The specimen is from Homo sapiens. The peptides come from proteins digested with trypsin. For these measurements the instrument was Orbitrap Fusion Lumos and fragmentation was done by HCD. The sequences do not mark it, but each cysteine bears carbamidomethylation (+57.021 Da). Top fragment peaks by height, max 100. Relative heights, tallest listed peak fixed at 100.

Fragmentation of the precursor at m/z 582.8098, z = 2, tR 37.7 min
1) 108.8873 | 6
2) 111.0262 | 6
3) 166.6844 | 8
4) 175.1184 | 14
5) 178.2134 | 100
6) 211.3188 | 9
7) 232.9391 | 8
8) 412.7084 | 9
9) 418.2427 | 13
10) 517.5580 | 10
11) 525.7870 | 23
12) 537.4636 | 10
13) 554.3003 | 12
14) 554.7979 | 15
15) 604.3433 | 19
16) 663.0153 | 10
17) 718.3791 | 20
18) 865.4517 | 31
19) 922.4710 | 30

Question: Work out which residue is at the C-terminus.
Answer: Arginine, R.

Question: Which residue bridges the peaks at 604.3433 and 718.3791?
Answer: The residue mass of asparagine (N) is 114.0429, which matches the gap of 114.0358.

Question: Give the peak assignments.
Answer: {"y1 +R": 175.1184, "y4 +ATA": 418.2427, "y6 +SV": 604.3433, "y7 +N": 718.3791, "y8 +F": 865.4517, "y9 +G": 922.4710}

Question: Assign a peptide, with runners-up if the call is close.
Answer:
  K(+114.04)GFNSVATAR - very high

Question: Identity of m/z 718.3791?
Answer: Peak m/z 718.3791 -> y7: the last 7 residues (NSVATAR), charge 1+.